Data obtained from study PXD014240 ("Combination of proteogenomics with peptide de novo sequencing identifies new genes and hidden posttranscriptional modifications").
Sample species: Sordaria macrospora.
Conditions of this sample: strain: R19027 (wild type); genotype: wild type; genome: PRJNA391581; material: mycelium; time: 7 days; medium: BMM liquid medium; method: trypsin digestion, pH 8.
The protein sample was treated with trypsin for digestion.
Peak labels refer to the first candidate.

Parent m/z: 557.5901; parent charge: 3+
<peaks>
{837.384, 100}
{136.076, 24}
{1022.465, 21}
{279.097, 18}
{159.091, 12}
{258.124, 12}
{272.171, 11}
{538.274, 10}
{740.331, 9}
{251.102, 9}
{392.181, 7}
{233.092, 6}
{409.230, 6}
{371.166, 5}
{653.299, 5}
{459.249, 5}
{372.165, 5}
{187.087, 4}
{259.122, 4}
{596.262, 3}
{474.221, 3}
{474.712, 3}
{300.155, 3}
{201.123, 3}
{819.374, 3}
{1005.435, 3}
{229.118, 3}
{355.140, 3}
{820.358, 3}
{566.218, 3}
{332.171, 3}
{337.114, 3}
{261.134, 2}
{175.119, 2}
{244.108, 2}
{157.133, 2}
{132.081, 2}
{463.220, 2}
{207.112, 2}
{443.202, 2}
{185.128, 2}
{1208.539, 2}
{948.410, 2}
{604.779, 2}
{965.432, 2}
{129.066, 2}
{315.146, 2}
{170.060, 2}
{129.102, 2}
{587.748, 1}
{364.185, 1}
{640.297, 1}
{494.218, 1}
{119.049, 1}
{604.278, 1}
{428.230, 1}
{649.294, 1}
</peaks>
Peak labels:
  837.384 y7
  136.076 imm(Y)
  1022.465 y9
  279.097 b2
  159.091 imm(W)
  258.124 int. AW
  272.171 y2
  538.274 y4
  740.331 y6
  251.102 a2
  392.181 b3
  409.230 y3
  653.299 y5
  372.165 int. WGQ
  596.262 y10-NH3^2+
  474.221 y8-H2O^2+
  474.712 y8-NH3^2+
  300.155 int. DIA
  201.123 int. DI-CO
  819.374 y7-H2O
  1005.435 y9-NH3
  229.118 int. DI
  820.358 y7-NH3
  566.218 int. PSDEH
  175.119 y1
  244.108 int. WG
  157.133 int. IA-CO
  463.220 b4
  443.202 int. AWGQ
  185.128 int. IA
  1208.539 y10
  948.410 y8-NH3
  604.779 y10^2+
  965.432 y8
  315.146 int. AWG
  364.185 a3
  640.297 y11^2+
  428.230 int. IAWG
  649.294 b5
Proposed sequence: YDIAWGQPSDEHPR (confidence 0.99)
Mods: none; Theoretical neutral mass: 1669.7485 Da; Intensity explained: 86%; Backbone bonds with an ion: 12 of 13; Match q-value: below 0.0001; Protein: Protein transport protein SEC31 (SMACR_06728, A0A8S8ZL78); Protein's organism: Sordaria macrospora; Neutral mass: 1669.748 Da; Cleavage: one end was not made by the enzyme; Residues the ladder does not order: Y1-D2